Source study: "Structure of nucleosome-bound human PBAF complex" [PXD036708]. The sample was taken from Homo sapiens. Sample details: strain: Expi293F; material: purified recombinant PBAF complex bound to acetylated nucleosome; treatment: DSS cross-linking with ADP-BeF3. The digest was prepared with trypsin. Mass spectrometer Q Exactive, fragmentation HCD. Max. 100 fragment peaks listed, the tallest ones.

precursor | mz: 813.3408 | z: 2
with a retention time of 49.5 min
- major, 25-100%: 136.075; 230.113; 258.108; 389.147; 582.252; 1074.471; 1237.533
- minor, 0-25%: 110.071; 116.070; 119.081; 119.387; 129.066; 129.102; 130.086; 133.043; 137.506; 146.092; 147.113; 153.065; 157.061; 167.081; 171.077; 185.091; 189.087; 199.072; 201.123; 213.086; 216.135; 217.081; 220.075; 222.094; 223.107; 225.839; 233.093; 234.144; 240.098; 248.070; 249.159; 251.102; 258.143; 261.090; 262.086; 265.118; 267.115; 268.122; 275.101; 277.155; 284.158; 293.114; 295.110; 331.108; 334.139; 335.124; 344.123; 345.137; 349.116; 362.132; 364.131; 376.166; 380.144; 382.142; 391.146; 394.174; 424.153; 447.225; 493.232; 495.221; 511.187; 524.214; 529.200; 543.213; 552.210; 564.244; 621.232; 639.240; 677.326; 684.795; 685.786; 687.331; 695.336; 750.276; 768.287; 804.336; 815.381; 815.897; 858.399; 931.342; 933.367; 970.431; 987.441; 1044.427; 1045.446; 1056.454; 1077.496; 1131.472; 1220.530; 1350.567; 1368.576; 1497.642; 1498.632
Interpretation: [Carbamidomethyl]-AEMYSEYLSTC[Carbamidomethyl]SK
Match probability: 0.75
Other possibilities: AE[Carbamidomethyl]MYSEYLSTC[Carbamidomethyl]SK, 0.10
From protein: AT-rich interactive domain-containing protein 2 (ARID2, Q68CP9)
Organism: Homo sapiens
Interpreted peaks, assuming the first: y1 = 147.113, y2 = 234.144, y3 = 394.174, y4 = 495.221, y5 = 582.252, y6 = 695.336, y7 = 858.399, y8 = 987.441, y9 = 1074.471, y10 = 1237.533, y11 = 1368.576, y11^2+ = 684.795, b1 = 129.066, b2 = 258.108, b3 = 389.147, b4 = 552.210, b5 = 639.240, b6 = 768.287, b7 = 931.342, b8 = 1044.427, b9 = 1131.472, y1-H2O = 129.102, y1-NH3 = 130.086, y2-H2O = 216.135, y3-H2O = 376.166, y5-H2O = 564.244, y6-H2O = 677.326, y9-H2O = 1056.454, y11-H2O = 1350.567, b2-H2O = 240.098, b5-H2O = 621.232, b6-H2O = 750.276, a2 = 230.113, a4 = 524.214, parent-H2O^2+ = 804.336, internal-ST-H2O = 171.077, internal-ST = 189.087, internal-SE-H2O = 199.072, internal-LS = 201.123, internal-SE = 217.081, internal-C[Carbamidomethyl]S-CO = 220.075, internal-YS-CO = 223.107, internal-EM-CO = 233.093, internal-C[Carbamidomethyl]S = 248.070, internal-YL-CO = 249.159, internal-YS = 251.102, internal-EM = 261.090, internal-TC[Carbamidomethyl] = 262.086, internal-EY-CO = 265.118, internal-MY-CO = 267.115, internal-EY-H2O = 275.101, internal-YL = 277.155, internal-EY = 293.114, internal-MY = 295.110, internal-STC[Carbamidomethyl]-H2O = 331.108, internal-STC[Carbamidomethyl] = 349.116, internal-YSE-H2O = 362.132, internal-MYS-H2O = 364.131, internal-YSE = 380.144, internal-MYS = 382.142, internal-EMY = 424.153, internal-EMYS = 511.187, immonium C(cam) = 133.043, immonium Y = 136.075